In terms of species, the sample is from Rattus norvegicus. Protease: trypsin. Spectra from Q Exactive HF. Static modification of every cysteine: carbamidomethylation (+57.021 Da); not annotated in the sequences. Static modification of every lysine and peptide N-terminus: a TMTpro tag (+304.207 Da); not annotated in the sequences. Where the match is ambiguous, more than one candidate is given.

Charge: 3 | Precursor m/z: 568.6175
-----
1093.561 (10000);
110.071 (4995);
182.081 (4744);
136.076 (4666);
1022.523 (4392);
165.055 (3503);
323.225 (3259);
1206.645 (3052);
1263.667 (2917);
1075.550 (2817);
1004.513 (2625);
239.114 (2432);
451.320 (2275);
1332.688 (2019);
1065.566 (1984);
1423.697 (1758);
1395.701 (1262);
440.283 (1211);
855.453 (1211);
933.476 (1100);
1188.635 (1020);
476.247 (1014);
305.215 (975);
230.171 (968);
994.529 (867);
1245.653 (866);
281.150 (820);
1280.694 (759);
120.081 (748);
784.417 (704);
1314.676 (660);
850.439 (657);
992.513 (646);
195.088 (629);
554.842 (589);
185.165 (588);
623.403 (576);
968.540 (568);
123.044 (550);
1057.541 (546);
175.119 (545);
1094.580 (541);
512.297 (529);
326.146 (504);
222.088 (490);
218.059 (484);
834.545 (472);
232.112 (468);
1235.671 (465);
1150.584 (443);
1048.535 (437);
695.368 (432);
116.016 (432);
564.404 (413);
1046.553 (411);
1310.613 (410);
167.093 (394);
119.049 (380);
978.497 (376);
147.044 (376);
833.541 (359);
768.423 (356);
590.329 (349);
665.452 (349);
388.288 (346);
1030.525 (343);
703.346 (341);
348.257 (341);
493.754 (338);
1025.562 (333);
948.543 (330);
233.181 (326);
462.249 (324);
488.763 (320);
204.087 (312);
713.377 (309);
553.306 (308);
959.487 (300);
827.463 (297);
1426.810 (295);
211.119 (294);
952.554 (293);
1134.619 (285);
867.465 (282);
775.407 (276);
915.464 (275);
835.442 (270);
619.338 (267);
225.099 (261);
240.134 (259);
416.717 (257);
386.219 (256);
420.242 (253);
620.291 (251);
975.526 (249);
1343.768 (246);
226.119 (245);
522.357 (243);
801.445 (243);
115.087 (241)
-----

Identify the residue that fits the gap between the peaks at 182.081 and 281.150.
Gap: 99.069 | Match: valine (V) | Residue mass: 99.068

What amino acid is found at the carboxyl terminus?
Tyrosine [Y].

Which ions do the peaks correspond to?
1093.561 b_8
110.071 imm(H)
182.081 y_1
136.076 imm(Y)
1022.523 b_7
1206.645 b_9
1263.667 b_10
1075.550 b_8-H2O
1004.513 b_7-H2O
1065.566 a_8
1423.697 b_11
1395.701 a_11
933.476 b_6-H2O
1188.635 b_9-H2O
476.247 b_6^2+
305.215 cleaved tag
994.529 a_7
1245.653 b_10-H2O
281.150 y_2
850.439 b_5
218.059 int. GC
1235.671 a_10
703.346 b_11-H2O^2+
775.407 b_4-H2O
225.099 int. HS
416.717 b_5-H2O^2+

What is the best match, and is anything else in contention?
THSYGTAAIGCVY - almost certain, 99%